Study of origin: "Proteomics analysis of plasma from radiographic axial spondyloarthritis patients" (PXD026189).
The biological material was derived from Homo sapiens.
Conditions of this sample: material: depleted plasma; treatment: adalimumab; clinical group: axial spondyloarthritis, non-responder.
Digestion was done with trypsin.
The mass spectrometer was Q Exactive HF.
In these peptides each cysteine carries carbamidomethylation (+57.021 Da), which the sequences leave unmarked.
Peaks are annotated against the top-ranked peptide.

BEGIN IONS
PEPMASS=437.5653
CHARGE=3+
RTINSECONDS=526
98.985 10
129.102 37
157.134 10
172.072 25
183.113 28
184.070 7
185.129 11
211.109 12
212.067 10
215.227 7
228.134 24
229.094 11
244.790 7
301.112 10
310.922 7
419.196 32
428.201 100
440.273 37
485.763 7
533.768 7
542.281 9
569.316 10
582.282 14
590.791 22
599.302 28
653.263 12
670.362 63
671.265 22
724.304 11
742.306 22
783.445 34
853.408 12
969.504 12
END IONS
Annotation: {"440.273": "y3", "569.316": "y4", "670.362": "y5", "783.445": "y6", "969.504": "y8", "542.281": "y9++", "599.302": "y10++", "228.134": "b2", "129.102": "y1-H2O", "533.768": "y9-NH3++", "590.791": "y10-NH3++", "211.109": "b2-NH3", "853.408": "b8-H2O", "172.072": "int. NG", "229.094": "int. NN", "301.112": "int. NGE"}
Top candidate: LNNGEITQ[+0.9840]HRK
Certainty: very high
Formula: C54H91N19O19
Calculated mass: 1309.6739 Da
Precursor mass error: +0.2 ppm
Backbone bonds with an ion: 7 of 10
Measured neutral mass: 1309.674 Da
Stretches of unproven order: G4-E5, H9-K11